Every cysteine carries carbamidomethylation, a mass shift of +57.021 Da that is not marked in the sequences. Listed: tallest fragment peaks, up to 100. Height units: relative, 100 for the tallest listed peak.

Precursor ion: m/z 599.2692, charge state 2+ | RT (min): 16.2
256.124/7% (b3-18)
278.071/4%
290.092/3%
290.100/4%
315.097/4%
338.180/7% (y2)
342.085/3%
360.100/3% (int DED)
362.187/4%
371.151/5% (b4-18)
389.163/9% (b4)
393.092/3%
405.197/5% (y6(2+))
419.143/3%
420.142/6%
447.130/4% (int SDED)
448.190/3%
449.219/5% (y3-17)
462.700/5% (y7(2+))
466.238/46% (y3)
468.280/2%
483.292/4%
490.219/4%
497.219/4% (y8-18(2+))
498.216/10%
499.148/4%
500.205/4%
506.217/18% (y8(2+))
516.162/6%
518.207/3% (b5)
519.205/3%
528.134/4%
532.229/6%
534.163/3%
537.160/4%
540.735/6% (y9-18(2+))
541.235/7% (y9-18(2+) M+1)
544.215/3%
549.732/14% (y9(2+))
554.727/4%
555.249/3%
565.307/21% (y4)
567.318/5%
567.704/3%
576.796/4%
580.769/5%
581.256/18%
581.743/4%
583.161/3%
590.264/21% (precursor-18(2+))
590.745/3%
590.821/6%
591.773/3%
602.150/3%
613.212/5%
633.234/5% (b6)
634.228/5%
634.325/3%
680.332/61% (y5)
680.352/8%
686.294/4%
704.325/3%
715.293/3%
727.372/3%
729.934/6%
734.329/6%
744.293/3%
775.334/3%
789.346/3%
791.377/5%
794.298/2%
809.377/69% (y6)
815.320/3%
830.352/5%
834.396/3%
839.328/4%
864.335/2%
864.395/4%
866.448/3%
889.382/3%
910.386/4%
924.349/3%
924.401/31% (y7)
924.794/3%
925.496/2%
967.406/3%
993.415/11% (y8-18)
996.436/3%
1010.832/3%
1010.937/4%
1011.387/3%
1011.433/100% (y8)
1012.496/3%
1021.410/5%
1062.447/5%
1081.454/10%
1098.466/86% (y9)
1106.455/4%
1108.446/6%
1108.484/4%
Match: VSSDEDVQYR (99%)
Modifications: none
Calculated monoisotopic mass: 1196.5309 Da
Precursor error: -5.9 ppm
Protein match: Trifunctional enzyme subunit alpha, mitochondrial (Hadha, Q8BMS1)
Residues: 667-676
Taxon: Mus musculus
Precursor neutral mass: 1196.524 Da
Specificity: one end was not made by the enzyme
Order not fixed by the main ion series: Y9-R10

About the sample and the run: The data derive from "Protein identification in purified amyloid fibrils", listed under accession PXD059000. Organism of origin: Mus musculus. Sample details: health: AL amyloidosis; material: heart; extract: purified amyloid fibrils. The enzyme used for digestion was trypsin. Instrument: timsTOF Pro 2.